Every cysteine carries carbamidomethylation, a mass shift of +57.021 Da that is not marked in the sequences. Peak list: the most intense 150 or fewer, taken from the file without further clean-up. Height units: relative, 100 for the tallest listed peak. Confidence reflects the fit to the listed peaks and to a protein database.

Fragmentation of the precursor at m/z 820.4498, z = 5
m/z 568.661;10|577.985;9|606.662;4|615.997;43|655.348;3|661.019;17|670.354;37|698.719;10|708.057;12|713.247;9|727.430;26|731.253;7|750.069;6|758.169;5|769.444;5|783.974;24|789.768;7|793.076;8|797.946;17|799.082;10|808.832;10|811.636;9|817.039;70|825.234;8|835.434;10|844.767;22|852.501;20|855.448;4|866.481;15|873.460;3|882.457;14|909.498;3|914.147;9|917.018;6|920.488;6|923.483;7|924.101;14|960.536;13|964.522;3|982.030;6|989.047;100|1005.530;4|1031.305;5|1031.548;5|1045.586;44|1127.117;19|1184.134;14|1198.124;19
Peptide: RVLELSLEEARQLGHNYIGSEHLLLGLLREGEGVAAR [probable, 90%]
Modifications: none; Monoisotopic mass: 4097.2134 Da; Precursor mass error: -0.2 ppm; Bond coverage: 11 of 36; Measured neutral mass: 4097.213 Da; Order not shown by the fragments: R1-L13, L24-R37
What each peak is:
ion	m/z
y19^2	989.047
parent-17^5	817.039
y20^2	1045.586
b16^3	615.997
b17^3	670.354
y14^2	727.430
y15^2	783.974
b22^3	844.767
y16^2	852.501
b21^2	1198.124
y21^2	1127.117
b14^2	797.946
b15^2	866.481
y22^2	1184.134
b23^3	882.457
y18^2	960.536
b18^3	708.057
y23^3	835.434
b21^3	799.082
y16^3	568.661
b15^3	577.985
y22^3	789.768
b16^2	923.483
y17^2	917.018
b13^2	769.444

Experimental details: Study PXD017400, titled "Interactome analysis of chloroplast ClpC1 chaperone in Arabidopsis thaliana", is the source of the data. The sample was taken from Arabidopsis thaliana. Experimental condition: material: rosette leaf, StrepTactin affinity eluate. Enzyme used for proteolysis: trypsin. The peptides were measured on Q Exactive.